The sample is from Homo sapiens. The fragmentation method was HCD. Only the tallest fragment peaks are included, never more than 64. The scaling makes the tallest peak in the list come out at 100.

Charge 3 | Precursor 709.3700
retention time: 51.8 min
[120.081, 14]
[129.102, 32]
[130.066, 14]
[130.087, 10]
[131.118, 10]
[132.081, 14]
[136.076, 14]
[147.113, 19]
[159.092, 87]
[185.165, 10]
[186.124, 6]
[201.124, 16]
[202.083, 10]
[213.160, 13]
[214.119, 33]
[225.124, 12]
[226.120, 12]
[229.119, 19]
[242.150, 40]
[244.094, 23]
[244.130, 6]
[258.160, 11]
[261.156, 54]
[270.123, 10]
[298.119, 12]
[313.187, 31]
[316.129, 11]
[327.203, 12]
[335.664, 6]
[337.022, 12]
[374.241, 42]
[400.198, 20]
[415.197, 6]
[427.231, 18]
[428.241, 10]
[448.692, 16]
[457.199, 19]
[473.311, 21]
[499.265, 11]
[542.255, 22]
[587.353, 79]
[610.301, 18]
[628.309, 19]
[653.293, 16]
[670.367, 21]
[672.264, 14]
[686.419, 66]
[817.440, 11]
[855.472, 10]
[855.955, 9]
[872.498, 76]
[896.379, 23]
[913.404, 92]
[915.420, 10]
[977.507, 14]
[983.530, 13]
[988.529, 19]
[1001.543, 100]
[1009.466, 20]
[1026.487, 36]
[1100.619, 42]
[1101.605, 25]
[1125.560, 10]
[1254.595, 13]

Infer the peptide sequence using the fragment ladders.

Precursor m/z 709.3700 at 3+ works out to 2125.088 Da neutral mass.

With water plus a proton (19.018) as the starting point, the y ladder from the C-terminus reads:
y1 147.113: +128.095 = K
y2 261.156: +114.043 = N
y3 374.241: +113.085 = L/I
y4 473.311: +99.070 = V
y5 587.353: +114.042 = N
y6 686.419: +99.066 = V
y7 872.498: +186.079 = W
y8 1001.543: +129.045 = E
y9 1100.619: +99.076 = V
MH+ exceeds the last y ion by 1025.48, corresponding to residues not identified by this step

b series | from N-terminus | start H+ (1.007):
b2 242.150: +241.143 = a gap that may be L/I + Q (this step gives no order)
b3 313.187: +71.037 = A
b4 427.231: +114.044 = N
b5 542.255: +115.024 = D
b? 913.404: +371.149 = residues not identified by this step
b? 1026.487: +113.083 = L/I
b? 1125.560: +99.073 = V
b? 1254.595: +129.035 = E

Partial sequence: [241.143]AND[371.149]LVEWVNVLNK. L is written for L/I.

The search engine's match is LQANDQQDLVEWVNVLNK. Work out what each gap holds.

241.143 = LQ (calculated 241.143)
371.149 = QQD (calculated 371.144)
Peptide mass: 2125.080 Da (calculated).

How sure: 0.99
Peak annotations:
129.102 y1-H2O
130.087 y1-NH3
147.113 y1
159.092 W immonium
185.165 int(LV-CO)
186.124 int(VN-CO)
201.124 int(DL-CO)
213.160 int(LV)
214.119 int(VN)
225.124 b2-NH3
229.119 int(DL)
242.150 b2
244.094 int(DQ)
244.130 y2-NH3
261.156 y2
298.119 int(EW-H2O)
313.187 b3
316.129 int(EW)
327.203 int(NVL)
374.241 y3
400.198 int(WVN)
415.197 int(VEW)
427.231 b4
428.241 y7-NH3^2
473.311 y4
499.265 int(WVNV)
542.255 b5
587.353 y5
653.293 b6-NH3
686.419 y6
855.472 y7-NH3
872.498 y7
896.379 b8-NH3
913.404 b8
983.530 y8-H2O
1001.543 y8
1009.466 b9-NH3
1026.487 b9
1100.619 y9
1125.560 b10
1254.595 b11